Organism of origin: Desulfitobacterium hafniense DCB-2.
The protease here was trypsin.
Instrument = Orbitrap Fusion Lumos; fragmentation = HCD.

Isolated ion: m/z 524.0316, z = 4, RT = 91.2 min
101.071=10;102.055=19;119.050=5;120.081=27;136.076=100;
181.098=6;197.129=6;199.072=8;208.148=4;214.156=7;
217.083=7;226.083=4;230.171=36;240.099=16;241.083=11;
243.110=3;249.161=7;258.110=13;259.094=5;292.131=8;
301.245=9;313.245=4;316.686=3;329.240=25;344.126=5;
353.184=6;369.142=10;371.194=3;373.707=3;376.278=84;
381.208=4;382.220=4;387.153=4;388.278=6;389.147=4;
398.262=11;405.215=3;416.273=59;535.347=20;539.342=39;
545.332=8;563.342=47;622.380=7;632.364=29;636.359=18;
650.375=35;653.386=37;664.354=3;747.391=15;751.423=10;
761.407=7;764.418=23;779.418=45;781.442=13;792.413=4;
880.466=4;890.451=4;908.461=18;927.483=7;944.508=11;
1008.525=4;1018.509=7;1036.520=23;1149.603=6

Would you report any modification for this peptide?
Yes, it bears a TMT 6/10/11-plex tag on the N-terminus and a TMT 6/10/11-plex tag on K13.

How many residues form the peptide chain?
Number of residues: 13.

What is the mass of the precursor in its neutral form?
2092.097 Da. Working: subtract the proton mass 1.00728 from the m/z, then multiply by 4.

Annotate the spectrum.
376.278 (y1 +K[TMT6plex]); 539.342 (y2 +Y); 653.386 (y3 +N); 781.442 (y4 +Q); 944.508 (y5 +Y); 329.240 (b1 +[TMT6plex]-V); 416.273 (b2 +S); 563.342 (b3 +F); 650.375 (b4 +S); 779.418 (b5 +E); 908.461 (b6 +E); 1036.520 (b7 +Q); 1149.603 (b8 +L); 636.359 (y3-NH3); 764.418 (y4-NH3); 927.483 (y5-NH3); 398.262 (b2-H2O); 545.332 (b3-H2O); 632.364 (b4-H2O); 761.407 (b5-H2O); 890.451 (b6-H2O); 1018.509 (b7-H2O); 301.245 (a1); 388.278 (a2); 535.347 (a3); 622.380 (a4); 751.423 (a5); 880.466 (a6); 1008.525 (a7); 199.072 (internal SE-H2O); 217.083 (internal SE); 240.099 (internal EQ-H2O); 241.083 (internal EE-H2O); 243.110 (internal QN); 258.110 (internal EQ); 259.094 (internal EE); 292.131 (internal YQ); 353.184 (internal EQL-H2O); 369.142 (internal EEQ-H2O); 371.194 (internal EQL); 387.153 (internal EEQ); 405.215 (internal QLY); 101.071 (imm Q); 102.055 (imm E); 120.081 (imm F); 136.076 (imm Y); 230.171 (tag ion)

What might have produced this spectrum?
[TMT6plex]-VSFSEEQLYQNYK[TMT6plex] (99%)